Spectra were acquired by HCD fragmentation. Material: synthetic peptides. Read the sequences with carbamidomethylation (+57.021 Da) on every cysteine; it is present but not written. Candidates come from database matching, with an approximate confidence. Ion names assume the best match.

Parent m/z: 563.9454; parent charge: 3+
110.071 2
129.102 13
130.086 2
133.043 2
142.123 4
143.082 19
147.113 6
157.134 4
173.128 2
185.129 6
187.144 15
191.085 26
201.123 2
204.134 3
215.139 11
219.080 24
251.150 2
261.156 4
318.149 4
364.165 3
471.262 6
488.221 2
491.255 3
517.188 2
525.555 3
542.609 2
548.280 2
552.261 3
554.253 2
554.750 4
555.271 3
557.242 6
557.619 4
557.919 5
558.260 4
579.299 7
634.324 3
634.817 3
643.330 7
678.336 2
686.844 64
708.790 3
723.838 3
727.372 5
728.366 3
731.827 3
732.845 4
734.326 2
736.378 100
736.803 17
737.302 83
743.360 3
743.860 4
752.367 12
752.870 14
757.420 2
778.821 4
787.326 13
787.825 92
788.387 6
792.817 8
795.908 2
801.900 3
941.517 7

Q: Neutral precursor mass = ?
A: 1688.814 Da. Working: subtract the proton mass 1.00728 from the m/z, then multiply by 3.

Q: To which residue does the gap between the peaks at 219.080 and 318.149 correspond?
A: The gap is 99.069, which matches valine (V), residue mass 99.068.

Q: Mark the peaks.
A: {"y1+ +K": 147.113, "y2+ +N": 261.156, "y9+": 941.517, "y9++": 471.262, "y11++ +SE": 579.299, "y12++ +Q": 643.330, "y13++ +S": 686.844, "y14++ +V": 736.378, "y14+++": 491.255, "y15++ +M": 801.900, "b2+ +SM": 219.080, "b3+ +V": 318.149, "y1-H2O+": 129.102, "y1-NH3+": 130.086, "y12-H2O++": 634.324, "y12-NH3++": 634.817, "y13-NH3++": 678.336, "y14-H2O++": 727.372, "a2+": 191.085}

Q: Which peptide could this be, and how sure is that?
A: SMVSQSEPKGNGNINK
Certainty: near certain, 99%